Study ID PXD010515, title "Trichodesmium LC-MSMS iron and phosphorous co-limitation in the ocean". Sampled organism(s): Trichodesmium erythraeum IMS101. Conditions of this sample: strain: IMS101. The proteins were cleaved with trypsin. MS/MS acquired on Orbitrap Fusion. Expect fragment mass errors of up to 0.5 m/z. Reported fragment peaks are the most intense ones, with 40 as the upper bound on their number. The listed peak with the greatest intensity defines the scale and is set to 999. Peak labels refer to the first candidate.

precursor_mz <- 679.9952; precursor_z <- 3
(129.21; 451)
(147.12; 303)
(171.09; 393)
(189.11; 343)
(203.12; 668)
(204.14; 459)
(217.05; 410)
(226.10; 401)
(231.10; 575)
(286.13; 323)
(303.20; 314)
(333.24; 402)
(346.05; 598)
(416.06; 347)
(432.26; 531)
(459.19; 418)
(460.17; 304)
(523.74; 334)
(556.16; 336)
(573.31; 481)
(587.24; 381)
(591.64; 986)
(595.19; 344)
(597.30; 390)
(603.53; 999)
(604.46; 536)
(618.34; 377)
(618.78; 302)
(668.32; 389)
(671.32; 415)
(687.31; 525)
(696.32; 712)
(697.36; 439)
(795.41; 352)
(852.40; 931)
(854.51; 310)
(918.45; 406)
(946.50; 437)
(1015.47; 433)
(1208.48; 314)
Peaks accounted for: y1-H2O 129.21, y1 147.12, a2 189.11, b2 217.05, y3 or a3 303.20, b4 432.26, y5 459.19, b11²⁺ or b6-NH3 587.24, y16²⁺ 854.51, b9 or b18²⁺ 946.50
First choice: SENTGDKVDINENYGVVGK - secure, 98%
Calculated mass: 2036.9651 Da | Bonds covered: 5 of 18 | Protein: Pentapeptide repeat (Tery_3668, Q10YE4) | Location: 558-576 | Order taken from the database: S1-E2, G5-Y14, G15-G18